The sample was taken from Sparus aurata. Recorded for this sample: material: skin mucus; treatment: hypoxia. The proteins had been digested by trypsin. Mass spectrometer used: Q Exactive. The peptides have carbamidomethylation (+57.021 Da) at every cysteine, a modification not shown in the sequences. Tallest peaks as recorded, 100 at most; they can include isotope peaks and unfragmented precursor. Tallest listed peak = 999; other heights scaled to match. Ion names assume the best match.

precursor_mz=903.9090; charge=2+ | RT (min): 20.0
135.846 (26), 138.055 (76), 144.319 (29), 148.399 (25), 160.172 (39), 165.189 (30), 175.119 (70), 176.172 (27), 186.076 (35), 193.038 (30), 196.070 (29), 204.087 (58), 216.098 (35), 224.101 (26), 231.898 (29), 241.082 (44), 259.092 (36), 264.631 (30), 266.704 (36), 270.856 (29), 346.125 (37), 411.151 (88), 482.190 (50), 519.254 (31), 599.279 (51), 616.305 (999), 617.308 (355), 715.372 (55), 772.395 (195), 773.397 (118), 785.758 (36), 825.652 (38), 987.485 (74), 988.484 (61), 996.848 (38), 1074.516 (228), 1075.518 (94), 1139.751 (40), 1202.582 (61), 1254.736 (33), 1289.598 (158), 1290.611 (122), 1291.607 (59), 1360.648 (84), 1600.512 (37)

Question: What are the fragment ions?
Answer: y(1) at 175.119 | internal-SQ at 216.098 | b(2)-H2O at 241.082 | b(2) at 259.092 | b(3) at 346.125 | y(4) at 519.254 | y(5)-NH3 at 599.279 | y(5) at 616.305 | y(5)+i at 617.308 | y(6) at 715.372 | y(7) at 772.395 | y(7)+i at 773.397 | y(9) at 987.485 | y(9)+i at 988.484 | y(10) at 1074.516 | y(10)+i at 1075.518 | y(11) at 1202.582 | y(12) at 1289.598 | y(12)+i at 1290.611 | y(12)+2i at 1291.607 | y(13) at 1360.648

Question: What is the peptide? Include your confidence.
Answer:
1. EESTASQSSQGVPTNER (high, 99%)

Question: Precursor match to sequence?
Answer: Error in ppm: +0.4 (calculated m/z 903.9087).